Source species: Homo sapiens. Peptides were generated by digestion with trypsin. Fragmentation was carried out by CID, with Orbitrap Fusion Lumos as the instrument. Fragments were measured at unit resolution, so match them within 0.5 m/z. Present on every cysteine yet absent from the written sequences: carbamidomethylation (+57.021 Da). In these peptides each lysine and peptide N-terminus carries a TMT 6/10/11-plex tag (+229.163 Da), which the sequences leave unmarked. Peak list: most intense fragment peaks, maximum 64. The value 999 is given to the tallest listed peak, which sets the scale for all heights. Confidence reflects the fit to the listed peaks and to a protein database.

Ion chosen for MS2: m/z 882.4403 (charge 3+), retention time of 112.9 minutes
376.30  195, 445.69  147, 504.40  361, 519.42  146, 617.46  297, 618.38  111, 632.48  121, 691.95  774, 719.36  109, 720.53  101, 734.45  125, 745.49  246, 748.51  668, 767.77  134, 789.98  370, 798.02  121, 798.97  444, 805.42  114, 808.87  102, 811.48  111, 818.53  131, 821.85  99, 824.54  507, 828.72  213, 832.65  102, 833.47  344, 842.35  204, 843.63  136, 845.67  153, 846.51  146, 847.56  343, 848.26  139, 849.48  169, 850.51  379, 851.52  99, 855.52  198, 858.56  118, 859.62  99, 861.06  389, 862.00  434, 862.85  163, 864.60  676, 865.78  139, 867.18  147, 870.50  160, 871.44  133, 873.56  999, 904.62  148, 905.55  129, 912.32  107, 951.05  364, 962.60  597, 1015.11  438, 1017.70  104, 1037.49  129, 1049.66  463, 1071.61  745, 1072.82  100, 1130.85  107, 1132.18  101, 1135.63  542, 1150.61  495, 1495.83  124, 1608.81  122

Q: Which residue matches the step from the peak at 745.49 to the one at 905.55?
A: The observed gap, 160.06, agrees with the residue mass of cysteine (C) with carbamidomethylation, 160.03.

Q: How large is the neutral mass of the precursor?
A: Neutral mass = 3 × (m/z − 1.00728) = 2644.299 Da.

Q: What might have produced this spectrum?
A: CSHYLFSEEITSGCQLQK (prob. 99%)

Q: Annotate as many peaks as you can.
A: y1 = 376.30, b5++ = 445.69, y2 = 504.40, b6++ = 519.42, y3 = 617.46, y3 13C = 618.38, y9++ = 632.48, b9++ = 691.95, y4 = 745.49, b10++ = 748.51, b11-H2O++ = 789.98, b11++ = 798.97, b12-H2O++ = 833.47, b12++ = 842.35, b13-H2O++ = 862.00, y5 = 905.55, b14++ = 951.05, y6 = 962.60, b15++ = 1015.11, b6 = 1037.49, y7 = 1049.66, b16++ = 1071.61, b17++ = 1135.63, y8 = 1150.61, b10 = 1495.83, y12 = 1608.81

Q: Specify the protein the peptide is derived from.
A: Cytokine receptor common subunit gamma (IL2RG, P31785), residues 102 to 119.

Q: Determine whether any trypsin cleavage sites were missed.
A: The peptide contains none.